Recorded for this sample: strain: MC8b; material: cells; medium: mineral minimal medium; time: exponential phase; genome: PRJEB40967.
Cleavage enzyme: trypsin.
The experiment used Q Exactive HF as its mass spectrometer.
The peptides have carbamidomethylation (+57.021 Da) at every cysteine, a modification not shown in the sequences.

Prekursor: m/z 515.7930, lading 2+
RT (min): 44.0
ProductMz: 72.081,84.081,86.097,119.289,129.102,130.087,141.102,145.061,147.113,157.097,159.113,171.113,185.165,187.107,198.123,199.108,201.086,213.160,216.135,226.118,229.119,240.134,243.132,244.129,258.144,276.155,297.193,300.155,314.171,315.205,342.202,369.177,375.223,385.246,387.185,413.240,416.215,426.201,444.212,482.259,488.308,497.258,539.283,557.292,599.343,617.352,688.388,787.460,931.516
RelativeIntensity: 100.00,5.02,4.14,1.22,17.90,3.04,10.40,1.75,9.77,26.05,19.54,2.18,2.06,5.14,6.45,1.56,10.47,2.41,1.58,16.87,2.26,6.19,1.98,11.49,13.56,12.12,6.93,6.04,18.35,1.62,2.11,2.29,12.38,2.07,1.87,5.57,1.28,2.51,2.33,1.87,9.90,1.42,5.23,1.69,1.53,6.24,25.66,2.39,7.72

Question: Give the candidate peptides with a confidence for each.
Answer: VGSVAELVQ(+0.98)K [secure, 99%]

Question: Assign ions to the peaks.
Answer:
mz,ion
72.081,immonium V
84.081,immonium K-NH3
86.097,immonium L/I
129.102,a2
130.087,y1-NH3
145.061,int. GS
147.113,y1
157.097,b2
159.113,int. SV-CO
171.113,int. VA
185.165,int. LV-CO
187.107,int. SV
201.086,int. AE
213.160,int. LV
216.135,a3
226.118,b3-H2O
229.119,int. VQ(+0.98)
243.132,int. EL
244.129,b3
258.144,y2-H2O
276.155,y2
300.155,int. VAE
314.171,int. AEL
342.202,int. ELV
375.223,y3
387.185,int. SVAE
413.240,int. VAEL
488.308,y4
599.343,y5-H2O
617.352,y5
688.388,y6
787.460,y7
931.516,y9

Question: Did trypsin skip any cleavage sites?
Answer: No missed cleavages.